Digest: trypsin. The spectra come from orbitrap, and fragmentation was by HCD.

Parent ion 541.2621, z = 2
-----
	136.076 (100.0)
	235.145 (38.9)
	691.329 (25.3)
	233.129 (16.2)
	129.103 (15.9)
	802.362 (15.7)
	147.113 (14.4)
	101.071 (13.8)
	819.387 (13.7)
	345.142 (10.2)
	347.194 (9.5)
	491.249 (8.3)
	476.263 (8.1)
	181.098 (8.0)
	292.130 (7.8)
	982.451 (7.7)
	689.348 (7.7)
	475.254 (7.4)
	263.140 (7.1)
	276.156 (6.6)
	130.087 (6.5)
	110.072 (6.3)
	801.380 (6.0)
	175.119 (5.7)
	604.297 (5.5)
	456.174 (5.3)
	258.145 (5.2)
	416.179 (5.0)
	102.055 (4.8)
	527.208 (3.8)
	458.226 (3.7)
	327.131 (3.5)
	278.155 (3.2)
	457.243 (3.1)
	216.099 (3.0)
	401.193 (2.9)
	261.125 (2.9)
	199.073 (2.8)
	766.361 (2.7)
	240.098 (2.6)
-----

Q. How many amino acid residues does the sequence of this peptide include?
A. Residues: 9.

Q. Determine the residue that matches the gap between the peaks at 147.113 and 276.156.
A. They sit 129.043 apart, and that matches glutamate (E) (residue mass 129.043).

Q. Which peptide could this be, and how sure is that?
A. VYQSEQAEK
Estimated probability: 99%

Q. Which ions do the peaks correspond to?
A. y_1 147.113; y_2 276.156; y_3 347.194; y_4 475.254; y_5 604.297; y_6 691.329; y_7 819.387; y_8 982.451; b_2 263.140; y_1-18 129.103; y_1-17 130.087; y_2-18 258.145; y_4-18 457.243; y_4-17 458.226; y_7-18 801.380; y_7-17 802.362; y_7-18(2+) 401.193; a_2 235.145; QS internal 216.099; YQ internal 292.130; QSE-18 internal 327.131; QSE internal 345.142; SEQA internal 416.179; immonium Q 101.071; immonium E 102.055; immonium Y 136.076

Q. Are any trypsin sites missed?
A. No site was missed.